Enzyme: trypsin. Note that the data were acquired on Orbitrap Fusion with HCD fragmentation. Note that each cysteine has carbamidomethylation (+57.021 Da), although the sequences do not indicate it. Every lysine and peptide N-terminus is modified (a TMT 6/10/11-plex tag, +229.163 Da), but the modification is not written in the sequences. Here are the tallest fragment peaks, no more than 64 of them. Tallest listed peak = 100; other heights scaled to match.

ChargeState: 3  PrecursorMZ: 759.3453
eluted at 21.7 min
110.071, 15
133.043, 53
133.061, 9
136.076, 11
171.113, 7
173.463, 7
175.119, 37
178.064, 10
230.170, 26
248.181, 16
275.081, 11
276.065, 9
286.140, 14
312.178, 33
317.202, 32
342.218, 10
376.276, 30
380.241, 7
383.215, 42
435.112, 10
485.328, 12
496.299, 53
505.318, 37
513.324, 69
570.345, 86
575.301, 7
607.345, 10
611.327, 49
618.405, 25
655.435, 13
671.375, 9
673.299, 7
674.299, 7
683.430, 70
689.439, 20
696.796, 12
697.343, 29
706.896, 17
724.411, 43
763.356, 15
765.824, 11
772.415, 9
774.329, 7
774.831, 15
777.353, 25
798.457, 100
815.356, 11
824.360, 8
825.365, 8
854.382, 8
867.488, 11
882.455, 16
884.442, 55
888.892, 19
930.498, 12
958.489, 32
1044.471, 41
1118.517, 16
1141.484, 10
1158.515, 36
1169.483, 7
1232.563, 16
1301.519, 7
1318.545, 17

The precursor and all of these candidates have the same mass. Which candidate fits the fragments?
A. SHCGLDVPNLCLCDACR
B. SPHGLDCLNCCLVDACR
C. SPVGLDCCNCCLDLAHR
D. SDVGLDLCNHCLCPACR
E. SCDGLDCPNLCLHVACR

Option C: SPVGLDCCNCCLDLAHR.

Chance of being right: 99%
Peaks accounted for: 110.071: imm. H, 133.043: imm. C(cam), 171.113: int. GL, 175.119: y1, 230.170: cleaved tag, 275.081: int. CN, 276.065: int. DC, 286.140: int. GLD, 312.178: y2, 317.202: b1, 383.215: y3, 435.112: int. CCN, 485.328: a3, 496.299: y4, 513.324: b3, 570.345: b4, 611.327: y5, 655.435: a5, 683.430: b5, 724.411: y6, 798.457: b6, 884.442: y7, 930.498: a7, 958.489: b7, 1044.471: y8, 1118.517: b8, 1141.484: y9-NH3, 1158.515: y9, 1232.563: b9, 1301.519: y10-NH3, 1318.545: y10